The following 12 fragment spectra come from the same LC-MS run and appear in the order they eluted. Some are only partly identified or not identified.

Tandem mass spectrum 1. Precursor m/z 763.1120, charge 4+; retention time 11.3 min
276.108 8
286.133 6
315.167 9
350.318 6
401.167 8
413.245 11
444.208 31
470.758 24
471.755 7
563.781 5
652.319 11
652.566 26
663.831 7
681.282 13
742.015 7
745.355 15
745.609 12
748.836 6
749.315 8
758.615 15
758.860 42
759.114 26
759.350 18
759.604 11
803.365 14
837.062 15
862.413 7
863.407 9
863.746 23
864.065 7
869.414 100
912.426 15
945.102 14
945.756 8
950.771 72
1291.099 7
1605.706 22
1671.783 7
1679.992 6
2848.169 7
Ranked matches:
1. AKDEPPTSPARAEEEDAEADDSGRPRPR (high, 90%)
Elemental formula: C123H197N41O50; Theoretical neutral mass: 3048.4133 Da; Error: +1.8 ppm; Intensity explained: 60%; Observed mass: 3048.419 Da
Explained peaks: 413.245 (y7^2) | 470.758 (y8^2) | 663.831 (y12^2) | 742.015 (y20^3) | 837.062 (y23^3) | 869.414 (y24^3) | 912.426 (y25^3) | 950.771 (y26^3) | 745.355 (y27^4) | 315.167 (b3) | 444.208 (b4) | 758.615 (p-H2O^4) | 758.860 (p-NH3^4) | 745.609 (y27^4 iso1) | 759.114 (p-NH3^4 iso1)

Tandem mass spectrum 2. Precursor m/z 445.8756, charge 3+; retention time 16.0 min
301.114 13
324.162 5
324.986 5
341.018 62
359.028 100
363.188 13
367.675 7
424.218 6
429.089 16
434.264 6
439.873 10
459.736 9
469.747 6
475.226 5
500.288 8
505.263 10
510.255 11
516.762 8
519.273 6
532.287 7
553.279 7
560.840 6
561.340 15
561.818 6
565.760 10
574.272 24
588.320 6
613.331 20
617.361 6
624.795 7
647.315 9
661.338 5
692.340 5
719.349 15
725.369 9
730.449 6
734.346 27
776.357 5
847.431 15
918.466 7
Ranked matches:
1. STDNALSHFESK (very high, 99%)
Elemental formula: C56H86N16O22; Theoretical neutral mass: 1334.6103 Da; Error: -4.0 ppm; Intensity explained: 34%; Observed mass: 1334.605 Da
Explained peaks: 363.188 (y3) | 510.255 (y4) | 647.315 (y5) | 324.162 (y5^2) | 734.346 (y6) | 367.675 (y6^2) | 847.431 (y7) | 424.218 (y7^2) | 918.466 (y8) | 459.736 (y8^2) | 516.762 (y9^2) | 574.272 (y10^2) | 624.795 (y11^2) | 565.760 (y10-NH3^2) | 439.873 (p-H2O^3) | 301.114 (int. DNA)

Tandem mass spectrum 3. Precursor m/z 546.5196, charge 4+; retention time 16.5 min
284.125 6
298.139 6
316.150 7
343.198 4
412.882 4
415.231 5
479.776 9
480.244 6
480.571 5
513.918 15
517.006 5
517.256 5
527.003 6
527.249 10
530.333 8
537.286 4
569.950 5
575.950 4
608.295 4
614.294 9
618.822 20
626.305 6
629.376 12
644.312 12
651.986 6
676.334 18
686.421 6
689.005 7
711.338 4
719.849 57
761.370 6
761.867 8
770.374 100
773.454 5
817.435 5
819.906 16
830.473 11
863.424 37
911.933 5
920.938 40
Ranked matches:
1. TQIDSVTSDYDREKLQER (very high, 99%)
Elemental formula: C90H147N27O36; Theoretical neutral mass: 2182.0502 Da; Error: -0.4 ppm; Intensity explained: 77%; Observed mass: 2182.049 Da
Explained peaks: 479.776 (y7^2) | 537.286 (y8^2) | 618.822 (y9^2) | 412.882 (y9^3) | 676.334 (y10^2) | 719.849 (y11^2) | 770.374 (y12^2) | 513.918 (y12^3) | 819.906 (y13^2) | 863.424 (y14^2) | 575.950 (y14^3) | 920.938 (y15^2) | 614.294 (y15^3) | 651.986 (y16^3) | 343.198 (b3) | 711.338 (y11-NH3^2) | 761.370 (y12-H2O^2) | 761.867 (y12-NH3^2) | 911.933 (y15-H2O^2) | 527.249 (b5-H2O) | 298.139 (int. IDS-H2O) | 316.150 (int. IDS)
Another precursor seems to contribute: GRGGGTGTYGSGVGVLGGK (3+, m/z 546.29): 530.333 (y6) | 644.312 (b8) | 686.421 (y8) | 773.454 (y9) | 830.473 (y10)

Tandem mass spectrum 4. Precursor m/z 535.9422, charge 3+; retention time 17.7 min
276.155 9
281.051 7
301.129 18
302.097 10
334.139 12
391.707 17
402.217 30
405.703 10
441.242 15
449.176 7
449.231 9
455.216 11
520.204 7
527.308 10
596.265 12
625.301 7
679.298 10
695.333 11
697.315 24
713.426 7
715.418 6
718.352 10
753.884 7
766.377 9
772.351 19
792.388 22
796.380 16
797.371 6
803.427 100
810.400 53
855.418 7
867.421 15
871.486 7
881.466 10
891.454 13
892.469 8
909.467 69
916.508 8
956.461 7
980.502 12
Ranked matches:
1. VAADGEFIPSAVHHR (high, 90%)
Elemental formula: C71H108N22O21; Theoretical neutral mass: 1604.8059 Da; Error: -0.7 ppm; Intensity explained: 29%; Observed mass: 1604.805 Da
Explained peaks: 449.231 (y3) | 803.427 (y7) | 402.217 (y7^2) | 916.508 (y8) | 718.352 (y13^2) | 753.884 (y14^2) | 302.097 (int. DGE) | 334.139 (int. GEF)

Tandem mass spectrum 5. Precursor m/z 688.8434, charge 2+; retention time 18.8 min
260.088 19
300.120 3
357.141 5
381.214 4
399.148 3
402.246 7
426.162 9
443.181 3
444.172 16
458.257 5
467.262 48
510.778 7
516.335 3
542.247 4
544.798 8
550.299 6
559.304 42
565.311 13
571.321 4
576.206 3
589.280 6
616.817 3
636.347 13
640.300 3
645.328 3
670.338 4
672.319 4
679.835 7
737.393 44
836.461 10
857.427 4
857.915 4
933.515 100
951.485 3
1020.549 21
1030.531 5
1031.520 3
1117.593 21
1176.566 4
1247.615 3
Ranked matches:
1. SGDPSPVTAYGVAR (very high, 99%)
Elemental formula: C59H93N17O21; Theoretical neutral mass: 1375.6732 Da; Error: -0.7 ppm; Intensity explained: 86%; Observed mass: 1375.672 Da
Explained peaks: 402.246 (y4) | 565.311 (y5) | 636.347 (y6) | 737.393 (y7) | 836.461 (y8) | 933.515 (y9) | 467.262 (y9^2) | 1020.549 (y10) | 510.778 (y10^2) | 1117.593 (y11) | 559.304 (y11^2) | 616.817 (y12^2) | 645.328 (y13^2) | 260.088 (b3) | 357.141 (b4) | 444.172 (b5) | 640.300 (b7) | 458.257 (y9-H2O^2) | 550.299 (y11-H2O^2) | 426.162 (b5-H2O) | 679.835 (p-H2O^2) | 300.120 (int. DPS) | 381.214 (int. PSPV)

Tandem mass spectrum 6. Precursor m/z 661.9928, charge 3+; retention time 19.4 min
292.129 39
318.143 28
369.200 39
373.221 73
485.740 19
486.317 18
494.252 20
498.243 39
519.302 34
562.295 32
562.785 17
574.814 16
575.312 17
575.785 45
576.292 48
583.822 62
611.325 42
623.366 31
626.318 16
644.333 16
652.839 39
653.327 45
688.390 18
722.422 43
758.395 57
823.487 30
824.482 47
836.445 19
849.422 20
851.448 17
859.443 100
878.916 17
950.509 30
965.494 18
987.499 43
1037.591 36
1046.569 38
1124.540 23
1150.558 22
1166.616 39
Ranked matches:
1. VKAGEAMMDGSANPHDILK (low, 60%)
Observed mass: 1982.957 Da
Explained peaks: 722.422 (y6) | 878.916 (y17^2)

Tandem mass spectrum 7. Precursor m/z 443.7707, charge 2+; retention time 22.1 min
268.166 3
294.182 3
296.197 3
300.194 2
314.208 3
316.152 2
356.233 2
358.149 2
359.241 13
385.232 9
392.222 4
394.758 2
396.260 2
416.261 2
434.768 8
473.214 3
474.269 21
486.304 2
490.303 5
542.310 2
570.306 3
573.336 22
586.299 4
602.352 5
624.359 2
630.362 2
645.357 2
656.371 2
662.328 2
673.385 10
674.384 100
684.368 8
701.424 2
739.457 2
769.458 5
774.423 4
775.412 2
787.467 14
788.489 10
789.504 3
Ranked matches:
1. VLTVDLAR (very high, 99%)
Elemental formula: C39H71N11O12; Theoretical neutral mass: 885.5284 Da; Error: -1.7 ppm; Intensity explained: 68%; Observed mass: 885.527 Da
Explained peaks: 359.241 (y3) | 474.269 (y4) | 573.336 (y5) | 674.384 (y6) | 787.467 (y7) | 314.208 (b3) | 656.371 (y6-H2O) | 769.458 (y7-H2O) | 385.232 (y7-H2O^2) | 296.197 (b3-H2O) | 434.768 (p-H2O^2) | 316.152 (int. TVD)

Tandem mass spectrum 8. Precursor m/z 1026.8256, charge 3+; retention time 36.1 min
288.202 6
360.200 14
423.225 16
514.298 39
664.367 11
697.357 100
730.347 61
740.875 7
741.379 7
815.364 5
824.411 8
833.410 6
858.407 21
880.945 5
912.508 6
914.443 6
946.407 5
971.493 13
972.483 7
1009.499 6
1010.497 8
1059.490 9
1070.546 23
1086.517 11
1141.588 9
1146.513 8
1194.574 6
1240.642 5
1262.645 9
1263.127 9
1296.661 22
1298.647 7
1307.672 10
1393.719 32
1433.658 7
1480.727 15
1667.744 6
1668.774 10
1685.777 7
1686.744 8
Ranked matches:
1. NFGDAAGAGGQLSFGTFSPPLDIQPSADQGR (high, 90%)
Elemental formula: C134H200N38O46; Theoretical neutral mass: 3077.4479 Da; Error: +2.3 ppm; Intensity explained: 66%; Observed mass: 3077.455 Da
Explained peaks: 360.200 (y3) | 730.347 (y7) | 858.407 (y8) | 971.493 (y9) | 1086.517 (y10) | 1296.661 (y12) | 1393.719 (y13) | 697.357 (y13^2) | 1480.727 (y14) | 740.875 (y14^2) | 1010.497 (y19^2) | 946.407 (b11) | 1059.490 (b12) | 1146.513 (b13) | 1685.777 (b18) | 1433.658 (b16-H2O) | 1667.744 (b18-H2O) | 423.225 (int. PPLD) | 664.367 (int. PPLDIQ) | 741.379 (y14^2 iso1)

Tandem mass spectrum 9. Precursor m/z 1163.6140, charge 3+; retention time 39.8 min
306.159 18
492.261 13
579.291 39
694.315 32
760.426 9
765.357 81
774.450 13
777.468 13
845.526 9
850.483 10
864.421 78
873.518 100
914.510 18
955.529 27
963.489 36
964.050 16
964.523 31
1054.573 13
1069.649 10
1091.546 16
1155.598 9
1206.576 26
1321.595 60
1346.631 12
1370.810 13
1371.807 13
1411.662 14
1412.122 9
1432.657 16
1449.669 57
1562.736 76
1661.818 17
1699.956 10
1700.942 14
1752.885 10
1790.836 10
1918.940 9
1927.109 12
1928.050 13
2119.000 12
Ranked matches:
1. LKVFGTGAVPVTSISLEQVLQDDQVVADSSVMR (very high, 99%)
Elemental formula: C152H254N40O51S; Theoretical neutral mass: 3487.8232 Da; Error: -0.9 ppm; Intensity explained: 84%; Observed mass: 3487.820 Da
Explained peaks: 306.159 (y2) | 492.261 (y4) | 579.291 (y5) | 694.315 (y6) | 765.357 (y7) | 864.421 (y8) | 963.489 (y9) | 1091.546 (y10) | 1206.576 (y11) | 1321.595 (y12) | 1449.669 (y13) | 1562.736 (y14) | 1661.818 (y15) | 1918.940 (y17) | 2119.000 (y19) | 774.450 (b8) | 873.518 (b9) | 1069.649 (b11) | 1370.810 (b14) | 1699.956 (b17) | 850.483 (b17^2) | 914.510 (b18^2) | 1927.109 (b19) | 964.050 (b19^2) | 1432.657 (y13-NH3) | 955.529 (b19-NH3^2) | 845.526 (a9) | 1371.807 (b14 iso1)

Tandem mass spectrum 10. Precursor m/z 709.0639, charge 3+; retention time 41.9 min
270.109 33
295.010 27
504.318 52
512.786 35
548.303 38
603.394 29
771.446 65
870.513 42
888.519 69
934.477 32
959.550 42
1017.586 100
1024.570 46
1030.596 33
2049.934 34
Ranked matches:
1. APALVLTSEAAAAAGIDVPFLK (high, 90%)
Elemental formula: C98H161N23O29; Theoretical neutral mass: 2124.1831 Da; Error: -6.2 ppm; Intensity explained: 46%; Observed mass: 2124.170 Da
Explained peaks: 504.318 (y4) | 603.394 (y5) | 888.519 (y8) | 959.550 (y9) | 1030.596 (y10) | 1024.570 (b11) | 870.513 (y8-H2O)

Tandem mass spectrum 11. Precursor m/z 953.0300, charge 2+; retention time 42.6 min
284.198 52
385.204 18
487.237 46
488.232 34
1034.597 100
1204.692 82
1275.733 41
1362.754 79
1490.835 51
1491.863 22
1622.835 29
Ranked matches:
1. ALVMGASAGLGYAIAEALVK (high, 90%)
Elemental formula: C86H145N21O25S; Theoretical neutral mass: 1904.0441 Da; Error: +0.7 ppm; Intensity explained: 73%; Observed mass: 1904.045 Da
Explained peaks: 1034.597 (y10) | 1204.692 (y12) | 1275.733 (y13) | 1362.754 (y14) | 1490.835 (y16) | 284.198 (b3)

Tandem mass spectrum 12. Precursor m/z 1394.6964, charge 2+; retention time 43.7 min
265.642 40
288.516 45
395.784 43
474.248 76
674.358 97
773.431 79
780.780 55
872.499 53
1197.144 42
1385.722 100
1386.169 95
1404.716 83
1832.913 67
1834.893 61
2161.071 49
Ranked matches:
1. QGISAGDVDLWEINEAFAVVSIANNR (low, 60%)
Observed mass: 2787.378 Da
Explained peaks: 474.248 (y4) | 674.358 (y6) | 773.431 (y7) | 872.499 (y8) | 1404.716 (y13) | 1832.913 (y16) | 1386.169 (p-NH3^2)

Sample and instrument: The biological source of the sample is Myxococcus xanthus DK 1622. Cells grown exponentially in 1% CTT broth; whole-cell SLS lysis, trypsin digest and DIA, or biotin labelling, streptavidin pull-down and on-bead digest with DDA; nanoLC C18, Orbitrap Exploris 480, HCD. The sample: strain: DK1622 background; material: cells. Protease: trypsin. The measurements used Orbitrap Exploris 480 as the mass spectrometer and HCD for fragmentation.